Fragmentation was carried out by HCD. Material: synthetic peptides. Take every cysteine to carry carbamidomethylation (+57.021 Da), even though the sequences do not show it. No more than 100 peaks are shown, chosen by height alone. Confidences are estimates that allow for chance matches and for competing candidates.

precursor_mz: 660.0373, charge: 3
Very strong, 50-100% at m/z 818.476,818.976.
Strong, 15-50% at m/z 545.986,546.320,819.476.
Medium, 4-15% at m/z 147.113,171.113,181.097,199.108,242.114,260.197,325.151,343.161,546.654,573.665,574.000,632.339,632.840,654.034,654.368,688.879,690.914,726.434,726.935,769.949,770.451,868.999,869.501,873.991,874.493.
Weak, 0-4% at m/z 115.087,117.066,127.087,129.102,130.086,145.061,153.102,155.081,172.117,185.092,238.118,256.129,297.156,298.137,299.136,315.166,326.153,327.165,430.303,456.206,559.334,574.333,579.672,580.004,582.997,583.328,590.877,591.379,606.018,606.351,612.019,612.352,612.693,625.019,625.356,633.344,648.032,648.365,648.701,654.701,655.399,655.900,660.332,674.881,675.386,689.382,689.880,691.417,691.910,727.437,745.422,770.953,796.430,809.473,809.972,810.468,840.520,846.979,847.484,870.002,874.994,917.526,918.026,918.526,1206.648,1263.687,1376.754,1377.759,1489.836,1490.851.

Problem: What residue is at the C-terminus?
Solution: The residue is lysine (K).

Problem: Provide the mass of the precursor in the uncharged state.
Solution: A neutral mass of 1977.090 Da follows from (m/z − 1.00728) × 3.

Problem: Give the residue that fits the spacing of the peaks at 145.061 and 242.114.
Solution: Gap of 97.053 observed, consistent with residue mass 97.053 for proline (P).

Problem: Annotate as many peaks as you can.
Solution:
147.113 y1 +K
260.197 y2 +I
430.303 y4 +GL
840.520 y8
590.877 y11 2+ +LAR
655.399 y12 2+ +E
690.914 y13 2+ +A
726.434 y14 2+ +A
769.949 y15 2+ +S
818.476 y16 2+ +P
868.999 y17 2+ +T
579.672 y17 3+
917.526 y18 2+ +P
612.019 y18 3+
145.061 b2 +SG
242.114 b3 +P
343.161 b4 +T
129.102 y1-H2O
130.086 y1-NH3
809.473 y16-H2O 2+
325.151 b4-H2O
117.066 a2
315.166 a4
654.034 parent-H2O 3+
127.087 int GP-CO
155.081 int GP
171.113 int GL
181.097 int PT-H2O
185.092 int PS
199.108 int PT
238.118 int GPT-H2O
256.129 int GPT
327.165 int PSAA
456.206 int PSAAE
172.117 int GL iso1
326.153 b4-H2O iso1
580.004 y17 3+ iso1
591.379 y11 2+ iso1
612.352 y18 3+ iso1
654.368 parent-H2O 3+ iso1
654.701 parent-H2O 3+ iso2
655.900 y12 2+ iso1
691.417 y13 2+ iso1
726.935 y14 2+ iso1
727.437 y14 2+ iso2
770.451 y15 2+ iso1
770.953 y15 2+ iso2
809.972 y16-H2O 2+ iso1
810.468 y16-H2O 2+ iso2
818.976 y16 2+ iso1
819.476 y16 2+ iso2
869.501 y17 2+ iso1
870.002 y17 2+ iso2
918.026 y18 2+ iso1
918.526 y18 2+ iso2

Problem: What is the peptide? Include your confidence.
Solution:
#1 SGPTPSAAELARPLAEGLIK (prob. 0.99)